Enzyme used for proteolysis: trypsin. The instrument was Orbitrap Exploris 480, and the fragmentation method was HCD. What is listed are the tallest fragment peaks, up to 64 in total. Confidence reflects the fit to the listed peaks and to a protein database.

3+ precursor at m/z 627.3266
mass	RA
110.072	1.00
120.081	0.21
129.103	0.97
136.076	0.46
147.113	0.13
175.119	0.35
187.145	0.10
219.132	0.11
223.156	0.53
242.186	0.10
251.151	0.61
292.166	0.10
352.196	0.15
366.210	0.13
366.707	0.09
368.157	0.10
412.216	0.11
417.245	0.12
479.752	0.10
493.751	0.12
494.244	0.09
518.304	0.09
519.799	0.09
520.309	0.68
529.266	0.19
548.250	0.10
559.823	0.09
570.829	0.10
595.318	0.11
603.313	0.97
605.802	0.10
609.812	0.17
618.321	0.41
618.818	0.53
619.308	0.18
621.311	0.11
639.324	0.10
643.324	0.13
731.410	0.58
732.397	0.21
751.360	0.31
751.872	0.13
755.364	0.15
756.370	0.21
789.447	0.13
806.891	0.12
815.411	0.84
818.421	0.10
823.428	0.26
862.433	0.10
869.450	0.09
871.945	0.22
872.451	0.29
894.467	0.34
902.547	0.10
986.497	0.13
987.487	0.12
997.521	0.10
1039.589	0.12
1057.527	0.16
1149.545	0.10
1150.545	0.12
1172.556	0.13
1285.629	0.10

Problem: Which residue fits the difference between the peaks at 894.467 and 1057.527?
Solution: The gap comes to 163.060. The residue that fits is tyrosine (Y), residue mass 163.063.

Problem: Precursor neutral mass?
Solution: Computed: 1878.958 Da. Method: (m/z − 1.00728) × 3.

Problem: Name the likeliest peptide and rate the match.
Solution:
1) HLKSELDYYKGELER: almost certain, 99%

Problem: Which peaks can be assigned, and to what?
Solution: 110.072 is imm. H, 136.076 is imm. Y, 175.119 is y1, 223.156 is a2, 242.186 is internal-LK, 251.151 is b2, 292.166 is internal-YK, 366.210 is y6++, 412.216 is b7++, 417.245 is y3, 493.751 is b8++, 529.266 is y8++, 595.318 is b5, 603.313 is y5, 621.311 is precursor-H2O+++, 639.324 is b10++, 643.324 is y10++, 731.410 is y6, 751.360 is y12++, 806.891 is y13-NH3++, 815.411 is y13++, 823.428 is b7, 871.945 is y14++, 872.451 is y14++ M+1, 894.467 is y7, 986.497 is b8, 1057.527 is y8, 1149.545 is b9, 1150.545 is b9 M+1, 1172.556 is y9, 1285.629 is y10

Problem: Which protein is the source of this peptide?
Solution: Transcriptional regulator containing PAS, AAA-type ATPase, and DNA-binding Fis domains (SAMN02745219_03001, A0A1M6KYL2, Desulfofundulus thermosubterraneus), residues 249 to 263.